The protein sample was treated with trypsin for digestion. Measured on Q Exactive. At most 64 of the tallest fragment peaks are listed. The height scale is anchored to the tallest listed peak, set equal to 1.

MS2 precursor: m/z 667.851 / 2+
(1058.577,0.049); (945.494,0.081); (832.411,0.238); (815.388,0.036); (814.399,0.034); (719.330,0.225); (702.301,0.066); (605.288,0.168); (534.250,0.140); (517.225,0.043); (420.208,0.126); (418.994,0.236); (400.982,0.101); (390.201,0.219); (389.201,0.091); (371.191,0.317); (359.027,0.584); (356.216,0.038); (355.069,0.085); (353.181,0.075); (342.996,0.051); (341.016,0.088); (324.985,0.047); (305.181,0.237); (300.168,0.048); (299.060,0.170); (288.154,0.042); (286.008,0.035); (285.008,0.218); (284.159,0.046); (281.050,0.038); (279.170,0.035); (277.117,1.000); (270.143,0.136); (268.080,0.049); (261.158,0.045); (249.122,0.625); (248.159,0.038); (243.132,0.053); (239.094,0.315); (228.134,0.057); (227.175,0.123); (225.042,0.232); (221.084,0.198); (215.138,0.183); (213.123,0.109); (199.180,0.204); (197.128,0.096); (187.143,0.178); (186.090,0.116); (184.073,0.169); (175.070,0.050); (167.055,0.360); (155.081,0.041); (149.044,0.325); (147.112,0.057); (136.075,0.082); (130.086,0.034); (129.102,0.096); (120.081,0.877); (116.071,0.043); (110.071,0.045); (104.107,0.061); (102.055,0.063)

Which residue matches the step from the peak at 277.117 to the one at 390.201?
Delta = 113.084; match: leucine or isoleucine (L/I) (residue mass 113.084).

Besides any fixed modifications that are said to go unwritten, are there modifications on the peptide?
No, none.

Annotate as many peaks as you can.
m/z 102.055: E immonium
m/z 120.081: F immonium
m/z 129.102: y1-H2O
m/z 130.086: y1-NH3
m/z 147.112: y1
m/z 199.180: int. LL-CO
m/z 215.138: int. EL-CO
m/z 227.175: int. LL
m/z 228.134: int. LN
m/z 243.132: int. EL
m/z 248.159: y2
m/z 249.122: a2
m/z 277.117: b2
m/z 288.154: y3-NH3
m/z 305.181: y3
m/z 356.216: int. ELL
m/z 390.201: b3
m/z 420.208: y4
m/z 517.225: y5-NH3
m/z 534.250: y5
m/z 605.288: y6
m/z 702.301: y7-NH3
m/z 719.330: y7
m/z 814.399: y8-H2O
m/z 815.388: y8-NH3
m/z 832.411: y8
m/z 945.494: y9
m/z 1058.577: y10

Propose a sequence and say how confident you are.
FELLLNANDGTK 0.99

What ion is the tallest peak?
What appears at m/z 277.117 is b2, namely the first 2 residues (FE), charge 1+.

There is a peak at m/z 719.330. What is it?
At m/z 719.330: y7, corresponding to the last 7 residues (NANDGTK), charge 1+.